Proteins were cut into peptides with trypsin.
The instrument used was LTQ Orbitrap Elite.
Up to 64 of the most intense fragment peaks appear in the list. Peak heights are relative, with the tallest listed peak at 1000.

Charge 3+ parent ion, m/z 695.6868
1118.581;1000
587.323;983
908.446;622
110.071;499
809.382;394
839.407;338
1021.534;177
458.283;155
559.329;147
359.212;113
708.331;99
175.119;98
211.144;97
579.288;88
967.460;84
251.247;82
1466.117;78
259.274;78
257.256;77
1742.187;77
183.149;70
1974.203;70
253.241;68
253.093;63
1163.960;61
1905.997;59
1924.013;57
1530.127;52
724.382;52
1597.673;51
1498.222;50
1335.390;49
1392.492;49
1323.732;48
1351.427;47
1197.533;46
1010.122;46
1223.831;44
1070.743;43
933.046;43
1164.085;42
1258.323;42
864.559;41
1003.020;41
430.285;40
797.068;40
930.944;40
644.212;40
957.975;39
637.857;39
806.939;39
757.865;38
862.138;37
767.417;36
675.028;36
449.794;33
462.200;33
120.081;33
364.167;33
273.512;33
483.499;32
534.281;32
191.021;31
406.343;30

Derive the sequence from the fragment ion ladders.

The precursor ion (m/z 695.6868, charge 3+) has a neutral mass of 2084.039 Da.

y ladder from the C-terminus, baseline water + proton = 19.018:
y1 175.119: +156.101 = R
y(n) 579.288: +404.169 = an unassigned stretch
y(n) 708.331: +129.043 = E
y(n) 809.382: +101.051 = T
y(n) 908.446: +99.064 = V
y(n) 1021.534: +113.088 = L/I
y(n) 1118.581: +97.047 = P
Last y ion to whole peptide (MH+): 966.46 = an unassigned stretch

b series, N-terminal end first, starting from the mass of a proton (1.007):
b1 359.212: +358.205 = E with the terminal +229.16
b2 458.283: +99.071 = V
b3 587.323: +129.040 = E
b4 724.382: +137.059 = H
b5 839.407: +115.025 = D
b6 967.460: +128.053 = Q

Combined: [TMT6plex]-EVEHDQPLVTE[404.169]R. These steps give only the mass of each gap. Each L may be isoleucine.

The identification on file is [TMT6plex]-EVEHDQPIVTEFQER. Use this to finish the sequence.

The gap of 404.169 is FQE, calculated 404.170.
Peptide mass: 2084.038 Da (calculated).

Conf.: 0.99
Matched peaks: y9 at 1118.58; b3 at 587.32; y7 at 908.45; imm. H at 110.07; y6 at 809.38; b5 at 839.41; y8 at 1021.53; b2 at 458.28; a3 at 559.33; b1 at 359.21; y5 at 708.33; y1 at 175.12; int. PI at 211.14; y4 at 579.29; b6 at 967.46; int. PI-CO at 183.15; int. HD at 253.09; b4 at 724.38; a2 at 430.29; imm. F at 120.08